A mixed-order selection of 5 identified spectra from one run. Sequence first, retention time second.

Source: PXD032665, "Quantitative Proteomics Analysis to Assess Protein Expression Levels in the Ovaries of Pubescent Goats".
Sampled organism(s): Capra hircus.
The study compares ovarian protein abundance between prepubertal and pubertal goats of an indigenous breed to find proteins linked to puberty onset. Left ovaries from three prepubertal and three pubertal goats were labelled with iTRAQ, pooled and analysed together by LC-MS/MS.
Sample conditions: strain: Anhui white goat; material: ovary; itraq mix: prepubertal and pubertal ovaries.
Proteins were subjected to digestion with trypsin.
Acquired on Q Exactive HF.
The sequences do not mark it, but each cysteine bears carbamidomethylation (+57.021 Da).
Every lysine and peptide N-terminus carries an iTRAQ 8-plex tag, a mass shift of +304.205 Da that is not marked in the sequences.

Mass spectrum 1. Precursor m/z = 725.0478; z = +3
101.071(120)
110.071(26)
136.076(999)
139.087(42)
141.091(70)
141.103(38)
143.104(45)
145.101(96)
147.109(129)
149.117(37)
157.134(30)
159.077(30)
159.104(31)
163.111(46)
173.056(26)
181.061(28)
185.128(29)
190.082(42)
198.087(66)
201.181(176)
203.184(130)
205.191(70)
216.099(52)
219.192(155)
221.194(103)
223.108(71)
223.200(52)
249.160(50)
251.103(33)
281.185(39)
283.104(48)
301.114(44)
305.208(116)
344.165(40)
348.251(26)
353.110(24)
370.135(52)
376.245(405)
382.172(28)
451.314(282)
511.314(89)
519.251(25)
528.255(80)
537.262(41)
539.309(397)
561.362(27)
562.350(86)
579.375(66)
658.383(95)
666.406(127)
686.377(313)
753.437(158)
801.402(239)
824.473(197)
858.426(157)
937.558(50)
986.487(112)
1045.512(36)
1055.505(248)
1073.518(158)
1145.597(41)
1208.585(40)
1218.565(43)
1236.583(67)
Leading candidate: AYFN(+0.98)GQSYIASSQK 0.99
Peak identities:
101.071(120) immonium Q
110.071(26) ?
136.076(999) immonium Y
139.087(42) ?
141.091(70) ?
141.103(38) ?
143.104(45) ?
145.101(96) ?
147.109(129) ?
149.117(37) ?
157.134(30) int. IA-28
159.077(30) int. AS
159.104(31) ?
163.111(46) ?
173.056(26) int. N(+0.98)G
181.061(28) ?
185.128(29) int. IA
190.082(42) ?
198.087(66) int. QS-18
201.181(176) ?
203.184(130) ?
205.191(70) ?
216.099(52) int. QS
219.192(155) ?
221.194(103) ?
223.108(71) int. SY-28
223.200(52) ?
249.160(50) ?
251.103(33) int. SY
281.185(39) ?
283.104(48) ?
301.114(44) int. N(+0.98)GQ
305.208(116) ?
344.165(40) ?
348.251(26) a1
353.110(24) ?
370.135(52) ?
376.245(405) b1
382.172(28) ?
451.314(282) y1
511.314(89) a2
519.251(25) ?
528.255(80) ?
537.262(41) ?
539.309(397) b2
561.362(27) y2-18
562.350(86) y2-17
579.375(66) y2
658.383(95) a3
666.406(127) y3
686.377(313) b3
753.437(158) y4
801.402(239) b4
824.473(197) y5
858.426(157) b5
937.558(50) y6
986.487(112) b6
1045.512(36) ?
1055.505(248) b7-18
1073.518(158) b7
1145.597(41) ?
1208.585(40) a8
1218.565(43) b8-18
1236.583(67) b8
Eluted at 38.5 min

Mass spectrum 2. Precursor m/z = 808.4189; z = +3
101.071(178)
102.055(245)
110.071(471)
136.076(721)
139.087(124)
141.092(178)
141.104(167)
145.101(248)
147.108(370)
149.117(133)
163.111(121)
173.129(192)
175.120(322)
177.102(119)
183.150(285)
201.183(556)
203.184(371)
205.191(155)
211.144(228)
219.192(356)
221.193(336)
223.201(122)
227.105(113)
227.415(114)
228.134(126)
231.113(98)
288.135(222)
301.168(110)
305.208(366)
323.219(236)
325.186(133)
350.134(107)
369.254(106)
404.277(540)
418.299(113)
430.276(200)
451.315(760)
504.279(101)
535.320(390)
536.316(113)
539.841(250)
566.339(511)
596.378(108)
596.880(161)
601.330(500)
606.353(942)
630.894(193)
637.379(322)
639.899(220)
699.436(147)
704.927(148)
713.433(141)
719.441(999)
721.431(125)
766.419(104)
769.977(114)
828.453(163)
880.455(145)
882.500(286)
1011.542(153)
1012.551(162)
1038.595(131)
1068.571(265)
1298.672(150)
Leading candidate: VMAIYEGFTVQNEAN(+0.98)K 0.90
Peak identities:
101.071(178) immonium Q
102.055(245) immonium E
110.071(471) ?
136.076(721) immonium Y
139.087(124) ?
141.092(178) ?
141.104(167) ?
145.101(248) ?
147.108(370) ?
149.117(133) ?
163.111(121) ?
173.129(192) ?
175.120(322) ?
177.102(119) ?
183.150(285) ?
201.183(556) ?
203.184(371) ?
205.191(155) ?
211.144(228) ?
219.192(356) ?
221.193(336) ?
223.201(122) ?
227.105(113) ?
227.415(114) ?
228.134(126) ?
231.113(98) ?
288.135(222) ?
301.168(110) ?
305.208(366) ?
323.219(236) ?
325.186(133) ?
350.134(107) int. YEG
369.254(106) ?
404.277(540) b1
418.299(113) ?
430.276(200) ?
451.315(760) y1
504.279(101) ?
535.320(390) b2
536.316(113) ?
539.841(250) ?
566.339(511) y2
596.378(108) ?
596.880(161) ?
601.330(500) ?
606.353(942) b3
630.894(193) ?
637.379(322) y3
639.899(220) ?
699.436(147) ?
704.927(148) ?
713.433(141) ?
719.441(999) b4
721.431(125) ?
766.419(104) y4
769.977(114) ?
828.453(163) ?
880.455(145) y5
882.500(286) b5
1011.542(153) b6
1012.551(162) b6 isotope
1038.595(131) ?
1068.571(265) b7
1298.672(150) b9-18
Eluted at 55.6 min

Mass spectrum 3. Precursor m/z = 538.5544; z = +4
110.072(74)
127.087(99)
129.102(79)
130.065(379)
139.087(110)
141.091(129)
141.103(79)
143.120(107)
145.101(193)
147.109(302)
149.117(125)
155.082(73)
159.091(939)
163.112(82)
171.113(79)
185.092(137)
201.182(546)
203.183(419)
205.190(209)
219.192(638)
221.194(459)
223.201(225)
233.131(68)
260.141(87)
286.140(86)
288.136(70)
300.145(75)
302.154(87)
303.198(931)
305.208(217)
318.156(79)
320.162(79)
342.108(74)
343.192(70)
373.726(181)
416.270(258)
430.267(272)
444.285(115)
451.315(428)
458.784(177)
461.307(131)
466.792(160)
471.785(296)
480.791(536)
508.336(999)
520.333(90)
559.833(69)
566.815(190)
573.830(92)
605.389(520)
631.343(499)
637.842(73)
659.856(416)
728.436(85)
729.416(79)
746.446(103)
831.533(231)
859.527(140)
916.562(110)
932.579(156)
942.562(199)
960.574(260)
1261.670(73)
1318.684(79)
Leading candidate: RPTSITWDGLDPGK 0.99
Peak identities:
110.072(74) ?
127.087(99) int. PG-28
129.102(79) ?
130.065(379) ?
139.087(110) ?
141.091(129) ?
141.103(79) ?
143.120(107) ?
145.101(193) ?
147.109(302) ?
149.117(125) ?
155.082(73) int. PG
159.091(939) immonium W
163.112(82) ?
171.113(79) int. GL
185.092(137) ?
201.182(546) ?
203.183(419) ?
205.190(209) ?
219.192(638) ?
221.194(459) ?
223.201(225) ?
233.131(68) ?
260.141(87) ?
286.140(86) int. PTS
288.136(70) ?
300.145(75) ?
302.154(87) ?
303.198(931) y3(2+)
305.208(217) ?
318.156(79) ?
320.162(79) ?
342.108(74) ?
343.192(70) ?
373.726(181) b4(2+)
416.270(258) ?
430.267(272) b5(2+)
444.285(115) ?
451.315(428) y1
458.784(177) ?
461.307(131) b1
466.792(160) ?
471.785(296) b6-18(2+)
480.791(536) b6(2+)
508.336(999) y2
520.333(90) ?
559.833(69) ?
566.815(190) ?
573.830(92) b7(2+)
605.389(520) y3
631.343(499) b8(2+)
637.842(73) y9-18(2+)
659.856(416) b9(2+)
728.436(85) b4-18
729.416(79) b4-17
746.446(103) b4
831.533(231) a5
859.527(140) b5
916.562(110) ?
932.579(156) a6
942.562(199) b6-18
960.574(260) b6
1261.670(73) b8
1318.684(79) b9
Eluted at 40.3 min

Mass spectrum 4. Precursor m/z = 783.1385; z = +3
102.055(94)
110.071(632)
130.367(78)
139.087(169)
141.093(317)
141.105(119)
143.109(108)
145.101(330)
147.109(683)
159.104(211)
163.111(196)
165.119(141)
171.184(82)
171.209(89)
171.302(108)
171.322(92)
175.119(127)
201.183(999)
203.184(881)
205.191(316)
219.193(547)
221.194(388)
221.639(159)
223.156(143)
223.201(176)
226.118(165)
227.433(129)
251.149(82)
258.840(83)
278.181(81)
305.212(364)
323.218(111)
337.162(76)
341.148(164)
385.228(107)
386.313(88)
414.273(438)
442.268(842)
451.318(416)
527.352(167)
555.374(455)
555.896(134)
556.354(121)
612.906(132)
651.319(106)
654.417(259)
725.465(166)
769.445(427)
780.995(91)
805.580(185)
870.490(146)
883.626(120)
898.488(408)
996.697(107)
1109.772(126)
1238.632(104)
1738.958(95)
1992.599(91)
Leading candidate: HLVDEPQN(+0.98)LIKK 0.95
Peak identities:
102.055(94) immonium E
110.071(632) immonium H
130.367(78) ?
139.087(169) ?
141.093(317) ?
141.105(119) ?
143.109(108) ?
145.101(330) ?
147.109(683) ?
159.104(211) ?
163.111(196) ?
165.119(141) ?
171.184(82) ?
171.209(89) ?
171.302(108) ?
171.322(92) ?
175.119(127) ?
201.183(999) ?
203.184(881) ?
205.191(316) ?
219.193(547) ?
221.194(388) ?
221.639(159) b1(2+)
223.156(143) ?
223.201(176) ?
226.118(165) ?
227.433(129) ?
251.149(82) ?
258.840(83) ?
278.181(81) b2(2+)
305.212(364) whole tag
323.218(111) ?
337.162(76) ?
341.148(164) ?
385.228(107) b4(2+)
386.313(88) ?
414.273(438) a1
442.268(842) b1
451.318(416) y1
527.352(167) a2
555.374(455) ?
555.896(134) ?
556.354(121) ?
612.906(132) y5(2+)
651.319(106) ?
654.417(259) b3
725.465(166) y7(2+)
769.445(427) b4
780.995(91) y8-18(2+)
805.580(185) ?
870.490(146) a5
883.626(120) y2
898.488(408) b5
996.697(107) y3
1109.772(126) y4
1238.632(104) b8
1738.958(95) ?
1992.599(91) ?
Eluted at 33.9 min

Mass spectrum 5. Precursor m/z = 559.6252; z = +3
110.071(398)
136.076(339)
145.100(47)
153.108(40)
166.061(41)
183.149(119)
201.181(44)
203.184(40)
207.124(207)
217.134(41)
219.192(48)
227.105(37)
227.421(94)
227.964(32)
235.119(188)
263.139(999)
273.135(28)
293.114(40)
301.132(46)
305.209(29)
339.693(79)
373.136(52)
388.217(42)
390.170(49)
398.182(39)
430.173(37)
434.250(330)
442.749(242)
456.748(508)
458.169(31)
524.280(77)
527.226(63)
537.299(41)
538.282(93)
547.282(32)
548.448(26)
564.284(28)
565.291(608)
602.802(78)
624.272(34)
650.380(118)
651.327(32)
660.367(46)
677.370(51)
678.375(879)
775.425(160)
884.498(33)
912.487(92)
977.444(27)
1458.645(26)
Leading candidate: EMLPHYEPIPF 0.99
Peak identities:
110.071(398) immonium H
136.076(339) immonium Y
145.100(47) ?
153.108(40) ?
166.061(41) ?
183.149(119) ?
201.181(44) ?
203.184(40) ?
207.124(207) int. PH-28
217.134(41) ?
219.192(48) ?
227.105(37) ?
227.421(94) ?
227.964(32) ?
235.119(188) int. PH
263.139(999) y2
273.135(28) ?
293.114(40) int. YE
301.132(46) ?
305.209(29) whole tag
339.693(79) ?
373.136(52) ?
388.217(42) ?
390.170(49) ?
398.182(39) int. PHY
430.173(37) int. HYE
434.250(330) b1
442.749(242) ?
456.748(508) b5(2+)
458.169(31) ?
524.280(77) ?
527.226(63) int. PHYE
537.299(41) a2
538.282(93) b6(2+)
547.282(32) b2-18
548.448(26) ?
564.284(28) ?
565.291(608) b2
602.802(78) b7(2+)
624.272(34) int. PHYEP
650.380(118) a3
651.327(32) b8(2+)
660.367(46) b3-18
677.370(51) ?
678.375(879) b3
775.425(160) b4
884.498(33) a5
912.487(92) b5
977.444(27) ?
1458.645(26) ?
Eluted at 54.4 min